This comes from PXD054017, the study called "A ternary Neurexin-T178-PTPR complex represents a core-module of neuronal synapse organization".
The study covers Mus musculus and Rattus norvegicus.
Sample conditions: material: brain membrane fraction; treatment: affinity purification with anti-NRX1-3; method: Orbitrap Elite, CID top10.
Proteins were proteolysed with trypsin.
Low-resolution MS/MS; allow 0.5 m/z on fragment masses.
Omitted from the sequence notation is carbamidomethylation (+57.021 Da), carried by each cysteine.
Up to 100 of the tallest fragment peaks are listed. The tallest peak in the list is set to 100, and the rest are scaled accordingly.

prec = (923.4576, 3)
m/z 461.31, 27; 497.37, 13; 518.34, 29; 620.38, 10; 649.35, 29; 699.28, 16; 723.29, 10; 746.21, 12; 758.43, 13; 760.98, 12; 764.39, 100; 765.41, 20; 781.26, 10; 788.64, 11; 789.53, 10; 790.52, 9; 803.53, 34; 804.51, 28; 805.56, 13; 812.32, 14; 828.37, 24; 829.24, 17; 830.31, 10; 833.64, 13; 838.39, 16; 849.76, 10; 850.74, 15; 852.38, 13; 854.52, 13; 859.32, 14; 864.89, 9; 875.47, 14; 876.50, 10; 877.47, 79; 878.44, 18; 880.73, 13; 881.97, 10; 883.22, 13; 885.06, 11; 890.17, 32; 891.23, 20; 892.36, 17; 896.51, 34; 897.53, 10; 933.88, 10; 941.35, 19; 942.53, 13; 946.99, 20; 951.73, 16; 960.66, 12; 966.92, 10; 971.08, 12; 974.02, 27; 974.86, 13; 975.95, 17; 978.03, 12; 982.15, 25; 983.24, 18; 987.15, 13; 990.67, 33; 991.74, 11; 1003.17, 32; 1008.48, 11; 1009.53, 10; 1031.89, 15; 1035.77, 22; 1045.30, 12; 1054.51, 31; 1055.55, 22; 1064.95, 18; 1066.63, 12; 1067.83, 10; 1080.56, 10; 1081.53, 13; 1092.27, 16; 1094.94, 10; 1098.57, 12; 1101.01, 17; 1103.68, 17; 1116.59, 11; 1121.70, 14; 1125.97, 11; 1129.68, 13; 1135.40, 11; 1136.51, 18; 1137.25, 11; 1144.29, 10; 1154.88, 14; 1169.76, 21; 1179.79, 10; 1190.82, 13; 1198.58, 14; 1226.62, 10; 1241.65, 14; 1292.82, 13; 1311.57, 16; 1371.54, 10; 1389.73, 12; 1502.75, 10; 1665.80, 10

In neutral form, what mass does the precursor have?
2767.351 Da, obtained as 3 × (m/z − 1.00728).

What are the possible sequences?
ADYFAMELLDGYLYLLLDMGSGGIK (99%)

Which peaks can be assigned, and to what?
y5+ = 461.31 | y6+ = 518.34 | y7+ = 649.35 | y8+ = 764.39 | y9+ = 877.47 | y10+ = 990.67 | y11+ = 1103.68 | y18++ = 971.08 | y19++ = 1035.77 | y20++ = 1101.01 | b6+ = 699.28 | b7+ = 828.37 | b8+ = 941.35 | b9+ = 1054.51 | b12+ = 1389.73 | b13+ = 1502.75 | b14+ = 1665.80 | b14++ = 833.64 | b15++ = 890.17 | b17++ = 1003.17 | b19++ = 1125.97 | b24++ = 1311.57 | b11+ or b22++ = 1226.62 | y8+ isotope = 765.41 | y9+ isotope = 878.44 | b8+ isotope = 942.53 | y10+ isotope = 991.74 | b9+ isotope = 1055.55

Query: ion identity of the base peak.
m/z 764.39 is identified as y8+, representing the last 8 residues (DMGSGGIK), charge 1+.

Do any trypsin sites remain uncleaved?
No missed cleavages.